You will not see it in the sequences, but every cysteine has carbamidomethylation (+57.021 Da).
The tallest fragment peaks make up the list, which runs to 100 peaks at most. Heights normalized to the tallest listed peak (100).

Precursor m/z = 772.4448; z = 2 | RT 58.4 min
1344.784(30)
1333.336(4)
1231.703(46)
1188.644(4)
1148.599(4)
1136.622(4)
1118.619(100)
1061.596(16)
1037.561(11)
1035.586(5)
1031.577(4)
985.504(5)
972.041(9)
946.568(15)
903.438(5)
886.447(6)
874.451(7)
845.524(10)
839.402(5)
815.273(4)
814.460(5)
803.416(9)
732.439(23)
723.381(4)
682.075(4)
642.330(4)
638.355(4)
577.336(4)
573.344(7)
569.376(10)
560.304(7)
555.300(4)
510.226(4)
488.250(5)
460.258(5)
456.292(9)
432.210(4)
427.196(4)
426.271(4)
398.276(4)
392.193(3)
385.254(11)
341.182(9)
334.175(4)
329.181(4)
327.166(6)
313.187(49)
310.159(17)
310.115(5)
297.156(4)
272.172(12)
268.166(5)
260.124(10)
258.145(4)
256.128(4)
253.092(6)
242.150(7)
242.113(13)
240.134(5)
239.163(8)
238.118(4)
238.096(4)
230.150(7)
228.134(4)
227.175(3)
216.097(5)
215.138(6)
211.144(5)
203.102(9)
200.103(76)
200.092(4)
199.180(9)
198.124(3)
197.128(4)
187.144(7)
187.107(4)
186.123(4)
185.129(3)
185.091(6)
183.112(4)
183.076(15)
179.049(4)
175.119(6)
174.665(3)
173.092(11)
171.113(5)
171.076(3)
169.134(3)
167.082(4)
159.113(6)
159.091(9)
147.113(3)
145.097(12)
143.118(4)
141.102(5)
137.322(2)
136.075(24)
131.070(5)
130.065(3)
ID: AQLIGDTIYLALPR (0.99)
Molecular formula: C71H118N18O20 | Theoretical neutral mass: 1542.8770 Da | Explained intensity: 57% | Backbone bonds with an ion: 12 of 13 | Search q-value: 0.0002 | Order not shown by the fragments: A1-Q2
Matched peaks:
- 136.075: immonium Y
- 143.118: internal IG-CO
- 171.113: internal IG
- 175.119: y1
- 183.076: b2-NH3
- 185.129: internal LA
- 187.144: internal TI-CO
- 197.128: internal TI-H2O
- 199.180: internal LI-CO
- 200.103: b2
- 211.144: internal LP
- 215.138: internal TI
- 227.175: internal LI
- 242.150: internal QL
- 272.172: y2
- 313.187: b3
- 385.254: y3
- 398.276: a4
- 426.271: b4
- 456.292: y4
- 569.376: y5
- 732.439: y6
- 845.524: y7
- 946.568: y8
- 1061.596: y9
- 1118.619: y10
- 1231.703: y11
- 1344.784: y12

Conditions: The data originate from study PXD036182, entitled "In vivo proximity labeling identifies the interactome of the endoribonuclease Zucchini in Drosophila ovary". Sample species: Drosophila melanogaster. Sample details: material: ovary; extract: streptavidin-enriched biotinylated peptides. Protein digestion was performed with trypsin. MS/MS on Orbitrap Eclipse, fragmentation by HCD.